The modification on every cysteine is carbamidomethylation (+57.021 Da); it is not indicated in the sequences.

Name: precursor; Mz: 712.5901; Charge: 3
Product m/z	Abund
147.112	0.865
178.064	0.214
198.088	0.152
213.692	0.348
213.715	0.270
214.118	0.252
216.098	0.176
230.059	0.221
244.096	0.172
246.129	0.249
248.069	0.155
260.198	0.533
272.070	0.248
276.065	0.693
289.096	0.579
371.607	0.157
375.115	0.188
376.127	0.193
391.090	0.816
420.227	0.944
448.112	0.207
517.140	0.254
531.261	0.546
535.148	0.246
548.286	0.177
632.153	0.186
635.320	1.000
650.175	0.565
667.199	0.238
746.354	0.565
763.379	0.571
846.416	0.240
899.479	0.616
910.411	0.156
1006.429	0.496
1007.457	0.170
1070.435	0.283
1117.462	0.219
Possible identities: {"CDDGSDQCQCM[Oxidation]QSQCIK": "99%"}
Modifications: oxidation on M11; Chemical formula: C77H126N26O35S5; Calculated mass: 2134.7482 Da; Error: +0.1 ppm; Cleavages seen: 13 of 16; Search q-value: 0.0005; From protein: Alpha-macroglobulin receptor-binding domain-containing protein (DPMN_187016, A0A9D4DN83); Position in protein: 228-244; Species: Dreissena polymorpha
Labelled peaks:
| m/z | ion |
|---|---|
| 147.112 | y1+ |
| 260.198 | y2+ |
| 420.227 | y3+ |
| 548.286 | y4+ |
| 635.320 | y5+ |
| 763.379 | y6+ |
| 910.411 | y7+ |
| 1070.435 | y8+ |
| 276.065 | b2+ |
| 391.090 | b3+ |
| 448.112 | b4+ |
| 535.148 | b5+ |
| 650.175 | b6+ |
| 531.261 | y4-NH3+ |
| 746.354 | y6-NH3+ |
| 846.416 | y7-CH4SO+ |
| 517.140 | b5-H2O+ |
| 632.153 | b6-H2O+ |
| 248.069 | a2+ |
| 198.088 | int(QS-H2O) |
| 216.098 | int(QS) |
| 289.096 | int(QC) |
| 375.115 | int(DDGS) |
| 376.127 | int(SQC) |

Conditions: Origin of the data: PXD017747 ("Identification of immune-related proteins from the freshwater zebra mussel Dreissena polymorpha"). The sample material stems from Dreissena polymorpha. Proteolysis: trypsin. The data come from Q Exactive HF.